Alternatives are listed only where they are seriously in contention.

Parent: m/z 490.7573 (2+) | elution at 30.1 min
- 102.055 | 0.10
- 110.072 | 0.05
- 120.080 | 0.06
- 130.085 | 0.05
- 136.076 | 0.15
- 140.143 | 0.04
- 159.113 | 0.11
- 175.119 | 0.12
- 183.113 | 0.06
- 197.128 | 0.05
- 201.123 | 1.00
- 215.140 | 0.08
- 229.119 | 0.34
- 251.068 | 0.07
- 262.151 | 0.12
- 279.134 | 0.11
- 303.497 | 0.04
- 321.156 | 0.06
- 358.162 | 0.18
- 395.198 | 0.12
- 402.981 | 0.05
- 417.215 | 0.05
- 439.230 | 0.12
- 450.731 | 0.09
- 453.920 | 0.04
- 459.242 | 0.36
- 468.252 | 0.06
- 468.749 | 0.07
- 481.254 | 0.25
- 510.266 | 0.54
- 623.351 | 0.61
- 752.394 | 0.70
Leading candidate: DIEIATYR (50%); else DLEIATYR (50%)
Leucine and isoleucine cannot be told apart here.
Measured neutral mass: 979.500 Da
Peak labels, taking the likeliest candidate: y1 at 175.119, y3 at 439.230, y4 at 510.266, y5 at 623.351, y6 at 752.394, b2 at 229.119, b3 at 358.162, y2-NH3 at 321.156, a2 at 201.123, imm(E) at 102.055, imm(Y) at 136.076

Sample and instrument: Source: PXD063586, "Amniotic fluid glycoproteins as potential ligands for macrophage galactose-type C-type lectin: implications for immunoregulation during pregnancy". The sample is from Homo sapiens. Recorded for this sample: material: amniotic fluid. Proteolytic enzyme: trypsin. Spectra from Orbitrap Exploris 480.